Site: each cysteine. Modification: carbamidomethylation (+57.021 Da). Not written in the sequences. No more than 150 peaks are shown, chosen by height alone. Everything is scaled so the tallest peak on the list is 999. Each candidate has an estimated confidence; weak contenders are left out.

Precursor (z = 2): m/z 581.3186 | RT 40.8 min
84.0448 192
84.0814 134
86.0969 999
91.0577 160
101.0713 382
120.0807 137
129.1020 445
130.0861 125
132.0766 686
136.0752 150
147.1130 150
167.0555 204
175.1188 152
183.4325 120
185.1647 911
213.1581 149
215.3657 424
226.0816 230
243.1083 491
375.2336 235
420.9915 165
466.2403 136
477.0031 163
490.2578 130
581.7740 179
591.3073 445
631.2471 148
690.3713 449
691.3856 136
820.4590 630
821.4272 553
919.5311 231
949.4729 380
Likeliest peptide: VIQMVTDSLR (confidence 99%)
PTMs: none
Calculated monoisotopic mass: 1160.6223 Da
Share of listed intensity explained: 50%
Backbone bonds with an ion: 7 of 9
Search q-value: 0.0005
Order not shown by the fragments: V1-I2, S8-L9
Fragment ions:
84.0448	immonium Q-NH3
86.0969	immonium L/I
101.0713	immonium Q
175.1188	y1
185.1647	a2
213.1581	b2
375.2336	y3
466.2403	y8-H2O^2
490.2578	y4
591.3073	y5
690.3713	y6
821.4272	y7
949.4729	y8

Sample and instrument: Bead-beating extraction, short SDS-PAGE band, reduction and alkylation, trypsin digestion; nanoLC on C18, 60 min gradient, Q Exactive HF data-dependent top20. Experimental condition: organism: biofilm bacterial community (Sphingomonas, Caulobacter, Acidovorax); material: biofilm scraped from pool wall; setting: storage pool for radioactive materials in a nuclear facility. Protein cleavage by trypsin. The instrument was Q Exactive HF.